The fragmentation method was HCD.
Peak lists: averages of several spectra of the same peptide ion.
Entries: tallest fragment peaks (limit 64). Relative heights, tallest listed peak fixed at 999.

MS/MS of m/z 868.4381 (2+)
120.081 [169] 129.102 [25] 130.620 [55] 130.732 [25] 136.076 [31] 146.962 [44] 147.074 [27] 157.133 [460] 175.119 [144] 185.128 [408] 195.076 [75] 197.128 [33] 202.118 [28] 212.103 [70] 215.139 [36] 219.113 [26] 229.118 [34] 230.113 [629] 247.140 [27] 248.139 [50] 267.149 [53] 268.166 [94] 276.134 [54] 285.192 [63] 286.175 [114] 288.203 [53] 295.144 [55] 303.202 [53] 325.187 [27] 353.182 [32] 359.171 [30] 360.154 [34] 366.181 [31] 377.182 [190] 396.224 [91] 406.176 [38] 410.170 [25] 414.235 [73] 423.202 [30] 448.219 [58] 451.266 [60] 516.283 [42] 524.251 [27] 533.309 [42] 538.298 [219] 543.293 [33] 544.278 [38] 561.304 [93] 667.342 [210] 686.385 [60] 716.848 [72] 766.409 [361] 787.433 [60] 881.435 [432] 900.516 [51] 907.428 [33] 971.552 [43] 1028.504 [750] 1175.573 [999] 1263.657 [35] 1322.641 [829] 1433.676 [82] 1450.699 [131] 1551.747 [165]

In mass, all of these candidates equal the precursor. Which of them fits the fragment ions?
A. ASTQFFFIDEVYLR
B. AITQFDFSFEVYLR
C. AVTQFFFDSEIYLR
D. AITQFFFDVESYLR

AITQFFFDVESYLR, listed as D. Counting the matched b and y ions gives 3 for A, 11 for B, 4 for C and 16 for D.

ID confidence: very strong
Fragment assignments: 175.119 -> y1, 288.203 -> y2, 451.266 -> y3, 538.298 -> y4, 667.342 -> y5, 766.409 -> y6, 881.435 -> y7, 1028.504 -> y8, 1175.573 -> y9, 1322.641 -> y10, 1450.699 -> y11, 1551.747 -> y12, 185.128 -> b2, 286.175 -> b3, 414.235 -> b4, 561.304 -> b5, 1433.676 -> y11-NH3, 716.848 -> y11-H2O 2+, 268.166 -> b3-H2O, 396.224 -> b4-H2O, 543.293 -> b5-H2O, 544.278 -> b5-NH3, 157.133 -> a2, 533.309 -> a5, 197.128 -> int(IT-H2O), 202.118 -> int(TQ-CO), 212.103 -> int(TQ-H2O), 215.139 -> int(IT), 229.118 -> int(VE), 230.113 -> int(TQ), 248.139 -> int(QF-CO), 267.149 -> int(FF-CO), 276.134 -> int(QF), 295.144 -> int(FF), 359.171 -> int(TQF-H2O), 377.182 -> int(TQF), 410.170 -> int(FFD), 423.202 -> int(QFF), 524.251 -> int(TQFF), 120.081 -> imm F, 136.076 -> imm Y